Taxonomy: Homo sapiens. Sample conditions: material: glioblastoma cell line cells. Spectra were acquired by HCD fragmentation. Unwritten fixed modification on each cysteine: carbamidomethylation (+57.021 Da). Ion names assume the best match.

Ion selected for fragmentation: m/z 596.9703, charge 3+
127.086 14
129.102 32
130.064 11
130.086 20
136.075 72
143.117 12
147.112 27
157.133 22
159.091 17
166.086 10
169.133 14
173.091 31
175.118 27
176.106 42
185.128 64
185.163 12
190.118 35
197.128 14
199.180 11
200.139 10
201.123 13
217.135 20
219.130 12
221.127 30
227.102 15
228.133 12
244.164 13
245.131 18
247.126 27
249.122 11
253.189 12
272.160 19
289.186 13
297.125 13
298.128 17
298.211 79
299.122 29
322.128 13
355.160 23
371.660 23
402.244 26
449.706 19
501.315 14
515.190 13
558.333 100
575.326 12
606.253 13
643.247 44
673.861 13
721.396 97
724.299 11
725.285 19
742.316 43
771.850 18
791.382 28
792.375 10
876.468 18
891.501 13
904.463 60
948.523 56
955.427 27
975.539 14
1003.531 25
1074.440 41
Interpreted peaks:
m/z 136.075: imm. Y
m/z 175.118: y1
m/z 228.133: internal-GGI
m/z 355.160: internal-PEQ
m/z 402.244: y3
m/z 501.315: y4
m/z 515.190: b4
m/z 558.333: y5
m/z 643.247: b5
m/z 721.396: y6
m/z 724.299: b6-H2O
m/z 725.285: b6-NH3
m/z 742.316: b6
m/z 891.501: y8
m/z 948.523: y9
m/z 955.427: b9
Sequence: QCPEQVVGGIYGVLNR
Reliability: 0.99
Alternatives: none
Modified residues: only the fixed ones; Precursor error: -5.5 ppm; Source protein: Elongation factor 2 (EEF2, P13639); Position in protein: 750-765; Organism: Homo sapiens